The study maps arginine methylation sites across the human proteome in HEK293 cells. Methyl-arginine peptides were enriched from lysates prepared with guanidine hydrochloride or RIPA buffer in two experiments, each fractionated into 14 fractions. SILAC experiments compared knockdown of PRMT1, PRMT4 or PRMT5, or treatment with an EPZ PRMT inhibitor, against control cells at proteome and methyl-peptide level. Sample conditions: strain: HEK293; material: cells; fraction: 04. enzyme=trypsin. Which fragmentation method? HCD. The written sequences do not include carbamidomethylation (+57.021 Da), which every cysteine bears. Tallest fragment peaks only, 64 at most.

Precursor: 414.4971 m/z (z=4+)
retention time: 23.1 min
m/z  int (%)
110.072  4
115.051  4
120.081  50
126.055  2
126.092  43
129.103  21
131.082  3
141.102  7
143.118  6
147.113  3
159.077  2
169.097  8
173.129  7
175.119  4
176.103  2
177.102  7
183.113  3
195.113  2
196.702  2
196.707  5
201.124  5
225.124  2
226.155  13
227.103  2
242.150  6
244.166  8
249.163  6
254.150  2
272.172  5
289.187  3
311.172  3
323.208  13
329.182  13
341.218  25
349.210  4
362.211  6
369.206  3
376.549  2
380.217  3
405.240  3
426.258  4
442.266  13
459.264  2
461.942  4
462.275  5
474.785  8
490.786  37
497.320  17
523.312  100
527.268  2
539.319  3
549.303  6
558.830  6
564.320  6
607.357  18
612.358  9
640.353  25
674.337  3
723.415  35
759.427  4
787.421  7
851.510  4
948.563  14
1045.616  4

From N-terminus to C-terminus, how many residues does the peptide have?
15 residues long.

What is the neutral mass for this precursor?
Using (m/z − 1.00728) × 4, the mass is 1653.959 Da.

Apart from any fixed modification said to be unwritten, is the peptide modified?
Yes. Modification list: acetylation on the N-terminus.

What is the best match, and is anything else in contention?
(+42.01)-LSAKPAPPKPEPRPK (95%)

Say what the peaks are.
* 147.113 = y1
* 244.166 = y2
* 497.320 = y4
* 249.163 = y4++
* 723.415 = y6
* 362.211 = y6++
* 851.510 = y7
* 426.258 = y7++
* 948.563 = y8
* 474.785 = y8++
* 1045.616 = y9
* 523.312 = y9++
* 349.210 = y9+++
* 558.830 = y10++
* 607.357 = y11++
* 405.240 = y11+++
* 442.266 = b4
* 539.319 = b5
* 129.103 = y1-H2O
* 226.155 = y2-H2O
* 225.124 = b2-H2O
* 131.082 = internal SA-CO
* 141.102 = internal PA-CO
* 159.077 = internal SA
* 169.097 = internal PA
* 195.113 = internal PP
* 227.103 = internal PE
* 323.208 = internal PPK
* 549.303 = internal PPKPE

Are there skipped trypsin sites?
None present.

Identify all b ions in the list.
b4 and b5.

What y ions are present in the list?
y1, y2, y4, y6, y7, y8, y9, y10 and y11.